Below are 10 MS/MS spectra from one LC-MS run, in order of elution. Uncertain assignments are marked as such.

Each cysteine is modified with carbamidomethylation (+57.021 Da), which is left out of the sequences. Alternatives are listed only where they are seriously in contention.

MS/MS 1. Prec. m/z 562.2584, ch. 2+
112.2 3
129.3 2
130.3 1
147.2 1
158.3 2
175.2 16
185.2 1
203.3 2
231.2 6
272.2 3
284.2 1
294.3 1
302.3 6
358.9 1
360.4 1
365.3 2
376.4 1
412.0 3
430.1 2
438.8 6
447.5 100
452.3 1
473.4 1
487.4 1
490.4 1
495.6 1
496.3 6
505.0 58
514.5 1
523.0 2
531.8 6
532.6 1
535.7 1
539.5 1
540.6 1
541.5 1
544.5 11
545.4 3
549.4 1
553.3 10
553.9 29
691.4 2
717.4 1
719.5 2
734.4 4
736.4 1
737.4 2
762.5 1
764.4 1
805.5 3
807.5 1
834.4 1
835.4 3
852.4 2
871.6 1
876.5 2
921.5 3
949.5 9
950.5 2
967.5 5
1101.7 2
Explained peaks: no ion series assigned
Best candidate: no reliable match
Precursor neutral mass: 1122.502 Da

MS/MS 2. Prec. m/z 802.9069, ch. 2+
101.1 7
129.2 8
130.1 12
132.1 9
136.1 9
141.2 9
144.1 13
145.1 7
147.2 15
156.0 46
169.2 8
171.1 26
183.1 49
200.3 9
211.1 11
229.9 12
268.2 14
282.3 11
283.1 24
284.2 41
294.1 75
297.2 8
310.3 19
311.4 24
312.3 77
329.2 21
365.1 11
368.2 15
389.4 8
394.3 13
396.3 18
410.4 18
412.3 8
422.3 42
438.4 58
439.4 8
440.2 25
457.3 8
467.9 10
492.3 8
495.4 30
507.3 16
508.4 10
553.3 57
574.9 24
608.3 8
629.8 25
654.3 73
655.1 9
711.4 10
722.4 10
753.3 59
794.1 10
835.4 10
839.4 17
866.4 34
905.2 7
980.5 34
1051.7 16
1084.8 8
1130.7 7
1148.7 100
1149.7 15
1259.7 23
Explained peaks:
- y1 +K, 147.2
- y2 +F, 294.1
- y3 +A, 365.1
- b2 +FY, 311.4
- b3 +G, 368.2
- b9, 980.5
- y1-H2O, 129.2
- y1-NH3, 130.1
- a2, 283.1
- imm Y, 136.1
Best candidate: FYGGVIELTGSDAFK as its M+1 isotope, probability 35%; VIDETPDETLTMLK, probability 30%
Precursor neutral mass: 1603.799 Da (M+1 peak)

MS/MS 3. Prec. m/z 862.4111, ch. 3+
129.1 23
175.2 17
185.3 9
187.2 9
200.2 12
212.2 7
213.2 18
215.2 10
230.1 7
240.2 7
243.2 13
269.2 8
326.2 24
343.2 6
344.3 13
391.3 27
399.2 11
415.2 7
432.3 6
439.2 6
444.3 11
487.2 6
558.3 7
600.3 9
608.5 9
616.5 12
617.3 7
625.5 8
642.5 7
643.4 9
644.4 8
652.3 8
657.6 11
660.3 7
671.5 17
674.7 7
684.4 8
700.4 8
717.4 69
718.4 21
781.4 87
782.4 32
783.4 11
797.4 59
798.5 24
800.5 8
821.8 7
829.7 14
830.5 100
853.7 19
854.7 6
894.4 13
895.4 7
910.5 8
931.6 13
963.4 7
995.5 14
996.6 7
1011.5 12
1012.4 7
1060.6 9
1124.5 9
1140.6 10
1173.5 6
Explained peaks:
- y1 +R, 175.2
- y5, 684.4
- y6 +P, 781.4
- y6^2+, 391.3
- y8 +TL, 995.5
- y9 +E, 1124.5
- b2 +AK, 200.2
- b4 +ED, 444.3
- b5 +N, 558.3
- b6 +I, 671.5
- b7 +E, 800.5
- b8 +M[Dioxidation], 963.4
- b11^2+ +QGT, 625.5
- b12^2+ +V, 674.7
- b11-H2O^2+, 616.5
- a6, 643.4
- y7 or b16-H2O^2+, 894.4
- y6 13C, 782.4
- y8 13C, 996.6
Best candidate: AKEDNIEM[Dioxidation]QGTVLETLPNTM[Oxidation]FR, probability 80%
Precursor neutral mass: 2584.211 Da

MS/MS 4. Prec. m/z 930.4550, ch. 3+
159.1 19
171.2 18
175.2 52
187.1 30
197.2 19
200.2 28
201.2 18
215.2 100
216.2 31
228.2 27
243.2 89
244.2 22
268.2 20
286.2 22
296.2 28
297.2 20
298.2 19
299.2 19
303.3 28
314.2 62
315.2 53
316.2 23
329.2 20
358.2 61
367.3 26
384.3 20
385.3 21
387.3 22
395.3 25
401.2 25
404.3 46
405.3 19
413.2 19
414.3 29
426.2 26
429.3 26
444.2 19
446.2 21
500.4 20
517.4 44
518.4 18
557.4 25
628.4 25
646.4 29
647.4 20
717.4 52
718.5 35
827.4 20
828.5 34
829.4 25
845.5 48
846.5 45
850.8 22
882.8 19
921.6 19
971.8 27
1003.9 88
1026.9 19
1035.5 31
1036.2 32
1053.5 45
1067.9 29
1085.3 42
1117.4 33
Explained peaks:
- y1 +R, 175.2
- y2 +Q, 303.3
- y6^2+, 384.3
- y16^2+, 1003.9
- y17^2+ +Q, 1067.9
- y18^2+ +V, 1117.4
- b2 +LE, 243.2
- b3 +D, 358.2
- b4 +A, 429.3
- b5 +Q, 557.4
- y2-NH3, 286.2
- a2, 215.2
- a4, 401.2
Best candidate: LEDAQVQLENNRLEQELVM[Dioxidation]MAQR, probability 30%; LEDAQVQLENNRLEQELVMM[Dioxidation]AQR, probability 10%
Precursor neutral mass: 2788.343 Da

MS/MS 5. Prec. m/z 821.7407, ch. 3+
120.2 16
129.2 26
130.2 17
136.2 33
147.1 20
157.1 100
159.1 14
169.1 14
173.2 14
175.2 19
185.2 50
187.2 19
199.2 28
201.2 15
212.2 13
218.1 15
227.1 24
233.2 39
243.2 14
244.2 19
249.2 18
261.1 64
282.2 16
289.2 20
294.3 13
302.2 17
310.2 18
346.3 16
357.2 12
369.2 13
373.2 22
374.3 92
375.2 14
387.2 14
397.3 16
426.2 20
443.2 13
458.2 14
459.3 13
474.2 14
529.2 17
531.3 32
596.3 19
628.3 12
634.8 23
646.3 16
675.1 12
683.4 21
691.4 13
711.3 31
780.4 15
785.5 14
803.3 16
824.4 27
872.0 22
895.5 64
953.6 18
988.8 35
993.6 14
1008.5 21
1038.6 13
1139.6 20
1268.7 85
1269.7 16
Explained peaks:
- y1 +K, 147.1
- y2 +F, 294.3
- y5 +NST, 596.3
- y6 +D, 711.3
- y7 +L, 824.4
- y8 +A, 895.5
- y9 +I, 1008.5
- y14^2+, 780.4
- b2 +VS, 187.2
- b3 +D, 302.2
- b5 +TA, 474.2
- b7 +AT, 646.3
- b2-H2O, 169.1
- b7-H2O, 628.3
- a2, 159.1
- imm F, 120.2
- imm Y, 136.2
Best candidate: VSDTAATVTGYADTTIALDNSTFK as its M+1 isotope, probability 85%
Modified residues: none; Bond coverage: 12 of 23; Precursor neutral mass: 2462.200 Da (M+1 peak)

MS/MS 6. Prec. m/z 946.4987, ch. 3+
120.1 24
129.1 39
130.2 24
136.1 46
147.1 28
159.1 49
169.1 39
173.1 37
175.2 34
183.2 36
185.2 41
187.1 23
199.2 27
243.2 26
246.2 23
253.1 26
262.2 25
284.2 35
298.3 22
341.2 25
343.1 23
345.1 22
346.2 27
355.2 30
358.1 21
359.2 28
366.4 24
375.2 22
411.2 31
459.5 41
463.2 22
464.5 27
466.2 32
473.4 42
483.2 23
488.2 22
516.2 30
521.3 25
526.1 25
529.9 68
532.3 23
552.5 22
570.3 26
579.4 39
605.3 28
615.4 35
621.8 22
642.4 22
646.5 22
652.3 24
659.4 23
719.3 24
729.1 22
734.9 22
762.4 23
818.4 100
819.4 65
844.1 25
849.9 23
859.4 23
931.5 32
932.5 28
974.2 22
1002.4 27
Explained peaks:
- y1 +R, 175.2
- y3 +NG, 346.2
- y4 +L, 459.5
- y7 +PFD, 818.4
- y8 +L, 931.5
- b6, 652.3
- b7^2+ +P, 375.2
- b9^2+ +PV, 473.4
- b10^2+ +I, 529.9
- b11^2+ +V, 579.4
- imm F, 120.1
- imm Y, 136.1
- y7 13C, 819.4
Best candidate: QLADHSPPVIVAIGYQTNLPFDLNGR as its M+2 isotope, probability 90%
Modified residues: none; Bond coverage: 10 of 25; Precursor neutral mass: 2836.474 Da (M+2 peak)

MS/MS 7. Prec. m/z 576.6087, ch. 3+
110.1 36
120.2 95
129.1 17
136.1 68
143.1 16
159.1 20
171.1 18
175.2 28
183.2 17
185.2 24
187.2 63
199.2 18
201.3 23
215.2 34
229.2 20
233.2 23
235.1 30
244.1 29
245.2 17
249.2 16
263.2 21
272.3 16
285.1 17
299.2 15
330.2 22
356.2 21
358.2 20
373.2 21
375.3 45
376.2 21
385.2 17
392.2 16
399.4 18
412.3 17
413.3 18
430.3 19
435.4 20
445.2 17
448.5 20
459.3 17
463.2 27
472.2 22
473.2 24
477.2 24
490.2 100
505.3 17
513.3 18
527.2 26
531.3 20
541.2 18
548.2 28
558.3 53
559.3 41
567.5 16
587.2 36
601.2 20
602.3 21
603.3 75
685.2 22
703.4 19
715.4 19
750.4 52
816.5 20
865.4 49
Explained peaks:
- y1 +R, 175.2
- y3 +SL, 375.3
- y4 +D, 490.2
- y5 +L, 603.3
- y7 +DF, 865.4
- b2 +DV, 215.2
- b3 +D, 330.2
- b4 +Q[Deamidated], 459.3
- b5 +Q, 587.2
- y4-H2O, 472.2
- y4-NH3, 473.2
- a2, 187.2
- y6 or b6, 750.4
- imm F, 120.2
- imm Y, 136.1
Best candidate: DVDQ[Deamidated]QYLDFLDSLR, probability 70%; DVDQQ[Deamidated]YLDFLDSLR, probability 30%
Precursor neutral mass: 1726.804 Da

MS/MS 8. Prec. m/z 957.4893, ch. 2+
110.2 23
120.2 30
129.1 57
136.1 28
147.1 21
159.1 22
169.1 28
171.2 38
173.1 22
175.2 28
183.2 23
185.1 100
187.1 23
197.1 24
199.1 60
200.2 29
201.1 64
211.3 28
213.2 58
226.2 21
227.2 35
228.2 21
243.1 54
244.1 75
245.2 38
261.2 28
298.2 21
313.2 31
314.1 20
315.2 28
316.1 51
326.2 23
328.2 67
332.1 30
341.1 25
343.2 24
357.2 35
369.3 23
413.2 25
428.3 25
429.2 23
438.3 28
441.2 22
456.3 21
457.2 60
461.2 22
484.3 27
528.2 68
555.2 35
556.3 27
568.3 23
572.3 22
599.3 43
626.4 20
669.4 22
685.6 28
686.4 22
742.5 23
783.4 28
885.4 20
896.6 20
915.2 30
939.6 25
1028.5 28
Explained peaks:
- y2 +EL, 261.2
- y3 +A, 332.1
- b2 +[Delta:H(2)C(2)]-SV, 213.2
- b3 +D, 328.2
- b4 +E, 457.2
- b5 +A, 528.2
- b6 +A, 599.3
- b10, 1028.5
- b14^2+, 742.5
- y2-H2O, 243.1
- b8-NH3, 783.4
- a2, 185.1
Best candidate: [Delta:H(2)C(2)]-SVDEAANSDIVDKLVAEL, probability 90%
Modified residues: an acetaldehyde adduct on the N-terminus; Bond coverage: 9 of 17; Precursor neutral mass: 1912.964 Da

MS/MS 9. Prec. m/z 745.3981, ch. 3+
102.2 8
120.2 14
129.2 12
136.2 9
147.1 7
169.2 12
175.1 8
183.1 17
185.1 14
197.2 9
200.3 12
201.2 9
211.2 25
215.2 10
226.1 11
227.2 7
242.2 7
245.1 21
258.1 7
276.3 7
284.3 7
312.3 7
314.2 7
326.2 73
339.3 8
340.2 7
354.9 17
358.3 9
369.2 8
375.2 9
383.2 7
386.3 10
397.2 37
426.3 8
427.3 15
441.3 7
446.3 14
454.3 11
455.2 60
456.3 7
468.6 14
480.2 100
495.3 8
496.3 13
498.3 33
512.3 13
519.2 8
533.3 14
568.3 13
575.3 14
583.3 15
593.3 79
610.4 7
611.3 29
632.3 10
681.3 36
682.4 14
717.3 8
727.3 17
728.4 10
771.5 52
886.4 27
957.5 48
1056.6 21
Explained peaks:
- y1 +K, 147.1
- y2 +E, 276.3
- y3 +V, 375.2
- y4 +A, 446.3
- y5 +E, 575.3
- y7 +PV, 771.5
- y7^2+, 386.3
- y8 +D, 886.4
- y9 +A, 957.5
- y10 +V, 1056.6
- b2 +[Delta:H(2)C(2)]-IA, 211.2
- b3 +D, 326.2
- b4 +A, 397.2
- b5 +T, 498.3
- b6 +L, 611.3
- b10^2+, 533.3
- y1-H2O, 129.2
- y2-H2O, 258.1
- y3-NH3, 358.3
- b5-H2O, 480.2
- b6-H2O, 593.3
- a2, 183.1
- a4, 369.2
Best candidate: [Delta:H(2)C(2)]-IADATLPLDELVADPVEAVEK, probability 90%
Modified residues: an acetaldehyde adduct on the N-terminus; Bond coverage: 15 of 20; Precursor neutral mass: 2233.172 Da

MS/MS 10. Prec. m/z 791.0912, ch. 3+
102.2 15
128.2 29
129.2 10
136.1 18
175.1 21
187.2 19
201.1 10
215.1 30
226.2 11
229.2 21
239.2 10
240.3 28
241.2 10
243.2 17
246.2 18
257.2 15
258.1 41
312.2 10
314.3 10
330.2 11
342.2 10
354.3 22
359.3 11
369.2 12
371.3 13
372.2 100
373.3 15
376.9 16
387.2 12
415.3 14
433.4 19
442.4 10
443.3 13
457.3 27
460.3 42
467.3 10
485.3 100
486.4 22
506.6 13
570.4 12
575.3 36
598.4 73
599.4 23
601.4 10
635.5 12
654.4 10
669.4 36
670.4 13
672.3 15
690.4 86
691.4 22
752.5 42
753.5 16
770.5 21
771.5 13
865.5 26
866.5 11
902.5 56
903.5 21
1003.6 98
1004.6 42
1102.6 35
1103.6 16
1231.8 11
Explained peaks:
- y1 +R, 175.1
- y2 +A, 246.2
- y3 +L, 359.3
- y4 +T, 460.3
- y5 +D, 575.3
- y6 +D, 690.4
- y8 +LV, 902.5
- y9 +T, 1003.6
- y10 +V, 1102.6
- y11 +E, 1231.8
- b2 +[Acetyl]-LT, 257.2
- b3 +D, 372.2
- b4 +L, 485.3
- b5 +I, 598.4
- b6 +A, 669.4
- b7 +T, 770.5
- b11^2+, 635.5
- y3-NH3, 342.2
- y4-NH3, 443.3
- b2-H2O, 239.2
- b3-H2O, 354.3
- b4-H2O, 467.3
- b7-H2O, 752.5
- b8-H2O, 865.5
- a4, 457.3
- a5, 570.4
- a2 or y2-NH3, 229.2
- y4-H2O or b8^2+, 442.4
- b3 13C, 373.3
- b4 13C, 486.4
- b5 13C, 599.4
- b6 13C, 670.4
- y6 13C, 691.4
- b7-H2O 13C, 753.5
- b8-H2O 13C, 866.5
- y8 13C, 903.5
- y9 13C, 1004.6
- y10 13C, 1103.6
Best candidate: [Acetyl]-LTDLIATLEQEVTLVDDTLAR, probability 90%
Modified residues: acetylation on the N-terminus; Bond coverage: 16 of 20; Precursor neutral mass: 2370.252 Da

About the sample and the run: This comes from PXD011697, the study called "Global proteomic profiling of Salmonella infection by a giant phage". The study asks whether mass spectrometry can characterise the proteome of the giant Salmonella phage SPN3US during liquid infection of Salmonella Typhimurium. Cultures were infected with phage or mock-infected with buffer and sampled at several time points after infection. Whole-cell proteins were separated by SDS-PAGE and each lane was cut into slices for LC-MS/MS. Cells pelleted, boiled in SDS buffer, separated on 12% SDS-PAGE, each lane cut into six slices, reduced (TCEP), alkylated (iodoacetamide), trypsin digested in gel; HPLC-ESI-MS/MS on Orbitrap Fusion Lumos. Conditions of this sample: organism: Salmonella enterica serovar Typhimurium; material: cells; medium: M9CA medium with glucose. The digest was prepared with trypsin. MS instrument: Orbitrap Fusion Lumos. Fragment masses are of low resolution, good to about 0.5 m/z.